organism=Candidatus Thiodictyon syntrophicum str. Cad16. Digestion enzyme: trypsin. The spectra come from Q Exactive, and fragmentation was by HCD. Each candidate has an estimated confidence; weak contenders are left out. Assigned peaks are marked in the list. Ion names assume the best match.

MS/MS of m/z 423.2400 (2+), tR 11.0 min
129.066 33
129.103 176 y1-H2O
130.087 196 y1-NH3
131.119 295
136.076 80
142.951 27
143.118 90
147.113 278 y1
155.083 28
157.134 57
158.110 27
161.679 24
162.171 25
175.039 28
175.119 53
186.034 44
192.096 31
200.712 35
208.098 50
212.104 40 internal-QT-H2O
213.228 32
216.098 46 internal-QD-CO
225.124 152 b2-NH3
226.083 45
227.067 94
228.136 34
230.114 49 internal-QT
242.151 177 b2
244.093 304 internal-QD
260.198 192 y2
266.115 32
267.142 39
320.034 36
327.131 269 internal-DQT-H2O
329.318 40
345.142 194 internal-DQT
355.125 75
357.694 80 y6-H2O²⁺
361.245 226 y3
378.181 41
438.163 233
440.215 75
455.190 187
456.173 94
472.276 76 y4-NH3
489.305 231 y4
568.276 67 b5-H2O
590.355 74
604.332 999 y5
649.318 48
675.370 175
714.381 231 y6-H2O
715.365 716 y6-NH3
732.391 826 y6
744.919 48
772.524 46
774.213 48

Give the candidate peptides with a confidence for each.
IQDQTIK
Assignment confidence: 0.99

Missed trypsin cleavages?
None.